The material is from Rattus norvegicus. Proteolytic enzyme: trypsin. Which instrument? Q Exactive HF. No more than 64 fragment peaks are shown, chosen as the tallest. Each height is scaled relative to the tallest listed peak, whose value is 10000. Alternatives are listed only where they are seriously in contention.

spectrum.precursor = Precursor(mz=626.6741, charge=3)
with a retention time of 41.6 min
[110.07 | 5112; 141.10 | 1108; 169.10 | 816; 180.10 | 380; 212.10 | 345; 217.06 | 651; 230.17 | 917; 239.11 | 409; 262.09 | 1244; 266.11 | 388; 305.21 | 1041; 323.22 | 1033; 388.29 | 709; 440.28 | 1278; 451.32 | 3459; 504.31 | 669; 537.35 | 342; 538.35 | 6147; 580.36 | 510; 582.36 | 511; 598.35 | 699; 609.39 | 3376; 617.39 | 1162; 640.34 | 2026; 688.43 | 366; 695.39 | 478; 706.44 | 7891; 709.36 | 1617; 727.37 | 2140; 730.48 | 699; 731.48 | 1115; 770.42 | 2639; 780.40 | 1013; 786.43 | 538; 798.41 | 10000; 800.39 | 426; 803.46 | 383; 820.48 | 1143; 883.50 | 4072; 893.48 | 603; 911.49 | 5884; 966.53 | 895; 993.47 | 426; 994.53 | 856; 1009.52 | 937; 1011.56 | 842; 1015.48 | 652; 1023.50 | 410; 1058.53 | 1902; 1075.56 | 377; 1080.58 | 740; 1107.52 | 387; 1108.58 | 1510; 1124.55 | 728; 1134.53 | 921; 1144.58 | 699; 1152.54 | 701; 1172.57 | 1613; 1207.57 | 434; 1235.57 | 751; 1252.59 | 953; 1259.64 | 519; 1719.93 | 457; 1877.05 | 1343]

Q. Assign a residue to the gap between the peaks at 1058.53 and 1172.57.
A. Gap 114.04: asparagine (N), residue mass 114.04.

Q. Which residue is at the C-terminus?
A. K (lysine).

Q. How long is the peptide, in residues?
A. A total of 15 residues.

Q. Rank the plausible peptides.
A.
* RPISADSAIM(+15.99)NPASK(+304.21) [high, 99%]

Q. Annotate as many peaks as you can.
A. 451.32: y1; 538.35: y2; 609.39: y3; 706.44: y4; 820.48: y5; 640.34: b6; 727.37: b7; 798.41: b8; 911.49: b9; 1058.53: b10; 1172.57: b11; 688.43: y4-H2O; 803.46: y5-NH3; 709.36: b7-H2O; 780.40: b8-H2O; 893.48: b9-H2O; 994.53: b10-CH4SO; 1108.58: b11-CH4SO; 1252.59: b12-NH3; 770.42: a8; 883.50: a9; 1144.58: a11; 141.10: internal PA-CO; 169.10: internal PA; 212.10: internal NP; 262.09: internal M(+15.99)N; 305.21: whole tag

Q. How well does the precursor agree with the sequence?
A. The deviation from the calculated m/z of 626.6740 is +0.2 ppm.

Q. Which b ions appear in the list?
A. b6, b7, b8, b9, b10 and b11.

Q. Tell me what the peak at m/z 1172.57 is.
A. m/z 1172.57: b11, the first 11 residues (RPISADSAIMN), charge 1+.

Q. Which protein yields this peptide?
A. Clathrin heavy chain 1 (Cltc, P11442), residues 64 to 78.